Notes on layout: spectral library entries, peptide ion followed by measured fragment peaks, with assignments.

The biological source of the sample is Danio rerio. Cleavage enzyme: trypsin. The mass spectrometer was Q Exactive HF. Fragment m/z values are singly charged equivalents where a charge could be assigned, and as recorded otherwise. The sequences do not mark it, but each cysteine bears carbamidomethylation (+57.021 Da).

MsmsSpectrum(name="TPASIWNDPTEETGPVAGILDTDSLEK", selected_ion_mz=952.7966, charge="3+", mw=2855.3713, peak_list=[(197.1285, 9, "int PV"), (215.1034, 10), (215.1386, 6, "int LE-CO"), (226.1563, 4), (228.1340, 5, "int VAG"), (242.1493, 4, "a3+"), (243.1348, 8, "int LE"), (258.1461, 4, "y2-H2O+"), (261.1558, 4), (268.1671, 6, "int PVA"), (297.1548, 4), (343.1628, 5), (351.2040, 4), (357.1790, 5, "b4+"), (390.1705, 6), (452.2475, 5, "b5-H2O+"), (470.2593, 5, "b5+"), (476.2710, 7, "y4+"), (540.2371, 4), (594.2952, 5), (638.3070, 4), (692.3469, 11, "y6+"), (741.8337, 4), (770.3898, 6, "b7+"), (783.3785, 4), (807.3815, 27, "y7+"), (811.3787, 5), (882.4149, 4), (885.4081, 28, "b8+"), (887.4399, 4, "y17++"), (920.4580, 46, "y8+"), (934.4332, 8), (939.4720, 14), (1033.5297, 9, "y9+"), (1036.5308, 17), (1042.5167, 4), (1059.5078, 6), (1064.4901, 4), (1070.5144, 4), (1072.5453, 4, "y10-H2O+"), (1090.5604, 100, "y10+"), (1108.5262, 5), (1121.5375, 4), (1148.6313, 4), (1161.6014, 44, "y11+"), (1163.5807, 5), (1164.5640, 4), (1173.5300, 4), (1200.5837, 4), (1208.6086, 6), (1212.5364, 6, "b11+"), (1259.6748, 6), (1260.6423, 4), (1317.5728, 16), (1341.5970, 9, "b12+"), (1357.7203, 24, "y13+"), (1391.7158, 14), (1414.7444, 8, "y14+"), (1442.6366, 8, "b13+"), (1481.6611, 8, "b14-H2O+"), (1487.6802, 5), (1499.6742, 15, "b14+"), (1647.6974, 6), (1831.8289, 6)])
Probability correct: 0.99

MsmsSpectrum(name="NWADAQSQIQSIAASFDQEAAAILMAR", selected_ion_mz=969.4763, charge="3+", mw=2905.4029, peak_list=[(270.1451, 7), (273.1353, 14, "a2+"), (301.1304, 13, "b2+"), (377.1961, 15, "y3+"), (400.2186, 7, "int QSIA"), (490.2799, 32, "y4+"), (603.3620, 8, "y5+"), (674.4119, 10, "y6+"), (702.3922, 8), (730.3739, 13), (734.3828, 100), (745.4299, 17, "y7+"), (782.3978, 7), (794.3651, 6), (803.4344, 7), (816.4728, 23, "y8+"), (820.3931, 13), (820.7607, 8), (821.4258, 7), (838.4291, 6), (860.4005, 8), (896.4442, 10), (897.4502, 65), (903.9562, 37), (945.5080, 24, "y9+"), (948.4689, 7), (954.4792, 7), (984.4822, 98), (986.4793, 8), (1006.5036, 7), (1009.5540, 13), (1014.4589, 11, "b9+"), (1040.4940, 7), (1046.5198, 7), (1055.5164, 87), (1060.0350, 18), (1073.5649, 16, "y10+"), (1096.5449, 12), (1104.5472, 7), (1111.5255, 7), (1140.5740, 7), (1142.5220, 8, "b10+"), (1166.5887, 11, "y22-NH3++"), (1168.5834, 11), (1188.6094, 25, "y11+"), (1189.5981, 13), (1225.6273, 77), (1227.6150, 17), (1233.5957, 8), (1288.6558, 9), (1296.6515, 42), (1298.6812, 13), (1335.6815, 21, "y12+"), (1395.7126, 14), (1396.6886, 8, "y26++"), (1422.7024, 35, "y13+"), (1493.7449, 10, "y14+"), (1564.7777, 27, "y15+"), (1919.9830, 66), (1939.0043, 55), (1991.0170, 34), (2342.9238, 7), (2389.2229, 13), (3808.2917, 10)])
Probability correct: 0.99